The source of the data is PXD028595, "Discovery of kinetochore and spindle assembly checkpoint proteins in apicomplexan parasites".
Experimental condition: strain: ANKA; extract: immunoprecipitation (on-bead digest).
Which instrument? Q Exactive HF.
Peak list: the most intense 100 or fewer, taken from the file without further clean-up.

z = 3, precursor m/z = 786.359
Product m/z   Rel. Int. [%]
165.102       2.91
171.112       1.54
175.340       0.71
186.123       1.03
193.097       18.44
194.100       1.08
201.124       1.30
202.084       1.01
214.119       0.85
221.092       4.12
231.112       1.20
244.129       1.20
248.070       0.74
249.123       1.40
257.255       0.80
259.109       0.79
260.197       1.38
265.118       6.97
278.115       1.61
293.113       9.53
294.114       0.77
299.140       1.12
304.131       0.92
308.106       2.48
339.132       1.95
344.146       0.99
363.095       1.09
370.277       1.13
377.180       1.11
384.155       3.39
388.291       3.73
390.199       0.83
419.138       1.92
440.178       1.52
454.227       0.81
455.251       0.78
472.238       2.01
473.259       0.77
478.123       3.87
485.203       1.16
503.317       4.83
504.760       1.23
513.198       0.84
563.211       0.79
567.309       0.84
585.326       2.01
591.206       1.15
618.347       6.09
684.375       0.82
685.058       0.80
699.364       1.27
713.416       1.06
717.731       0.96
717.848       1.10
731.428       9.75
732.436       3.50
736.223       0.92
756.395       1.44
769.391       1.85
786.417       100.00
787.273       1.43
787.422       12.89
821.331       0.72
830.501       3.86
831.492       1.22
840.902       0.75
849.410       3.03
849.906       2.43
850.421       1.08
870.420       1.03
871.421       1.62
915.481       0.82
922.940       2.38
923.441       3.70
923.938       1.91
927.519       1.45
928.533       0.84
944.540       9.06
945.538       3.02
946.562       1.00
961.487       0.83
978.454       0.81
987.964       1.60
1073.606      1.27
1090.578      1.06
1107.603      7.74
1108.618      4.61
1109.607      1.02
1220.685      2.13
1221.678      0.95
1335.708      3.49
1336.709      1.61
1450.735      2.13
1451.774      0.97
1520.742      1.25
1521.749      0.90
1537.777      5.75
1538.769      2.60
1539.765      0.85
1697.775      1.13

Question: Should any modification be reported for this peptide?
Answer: Yes, the peptide has carbamidomethylation on C6 and deamidation on N8.

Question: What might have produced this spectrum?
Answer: GYYEFC[Carbamidomethyl]SN[Deamidated]DLYNVLDDKLK [99%]

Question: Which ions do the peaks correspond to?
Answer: 193.097: a2 | 731.428: y6 | 293.113: internal YE | 944.540: y8 | 1107.603: y9 | 265.118: internal YE-CO | 618.347: y5 | 1537.777: y13 | 503.317: y4 | 1108.618: y9 13C | 221.092: b2 | 478.123: internal C[Carbamidomethyl]SN[Deamidated]D | 830.501: y7 | 388.291: y3 | 923.441: y15++ 13C | 732.436: y6 13C | 1335.708: y11 | 384.155: b3 | 849.410: y14++ | 945.538: y8 13C | 1538.769: y13 13C | 308.106: internal FC[Carbamidomethyl] | 849.906: y14++ 13C | 922.940: y15++ | 1220.685: y10 | 1450.735: y12 | 472.238: internal LDDK | 923.938: y15++ 13C2 | 769.391: y13++ | 278.115: internal YN | 1336.709: y11 13C | 440.178: internal YEF | 927.519: y8-NH3 | 260.197: y2 | 1520.742: y13-NH3 | 831.492: y7 13C | 244.129: internal DK | 485.203: a4 | 370.277: y3-H2O | 377.180: internal YNV | 363.095: internal C[Carbamidomethyl]SN[Deamidated] | 194.100: a2 13C | 850.421: y14++ 13C2 | 713.416: y6-H2O | 1090.578: y9-NH3 | 186.123: internal NV-CO | 1109.607: y9 13C2 | 344.146: internal N[Deamidated]DL | 1221.678: y10 13C | 1521.749: y13-NH3 13C | 214.119: internal NV | 1539.765: y13 13C2 | 513.198: b4 | 928.533: y8-NH3 13C | 978.454: y16-H2O++ | 294.114: internal YE 13C | 840.902: y14-NH3++ | 248.070: internal C[Carbamidomethyl]S

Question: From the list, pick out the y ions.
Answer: y2, y3, y4, y5, y6, y7, y8, y9, y10, y11, y12, y13, y14 and y15.